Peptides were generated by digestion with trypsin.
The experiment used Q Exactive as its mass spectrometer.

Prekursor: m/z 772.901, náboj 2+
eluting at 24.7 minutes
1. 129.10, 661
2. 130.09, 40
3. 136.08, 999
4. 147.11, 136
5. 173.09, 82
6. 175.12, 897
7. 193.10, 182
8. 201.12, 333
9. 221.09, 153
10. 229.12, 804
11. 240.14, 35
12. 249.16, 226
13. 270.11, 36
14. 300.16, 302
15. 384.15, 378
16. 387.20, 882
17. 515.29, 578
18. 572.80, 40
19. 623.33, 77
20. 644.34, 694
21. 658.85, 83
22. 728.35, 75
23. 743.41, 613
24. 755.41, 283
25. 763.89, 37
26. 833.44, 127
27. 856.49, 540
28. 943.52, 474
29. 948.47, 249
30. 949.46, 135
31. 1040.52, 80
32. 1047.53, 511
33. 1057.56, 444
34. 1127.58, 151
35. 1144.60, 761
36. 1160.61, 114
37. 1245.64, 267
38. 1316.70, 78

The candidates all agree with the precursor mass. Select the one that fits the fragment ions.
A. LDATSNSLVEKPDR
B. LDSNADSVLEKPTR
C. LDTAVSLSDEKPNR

Final answer: A, LDATSNSLVEKPDR.

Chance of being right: 0.99
Peak labels:
ion	m/z
y1+	175.12
y3+	387.20
b2+	229.12
y10+	1144.60
y5+	644.34
y6+	743.41
y4+	515.29
y7+	856.49
y8+	943.52
y9+	1057.56
a2+	201.12
b3+	300.16
y11+	1245.64
y10-NH3+	1127.58
y12++	658.85
int AT	173.09
y11++	623.33
y10++	572.80
prec-H2O++	763.89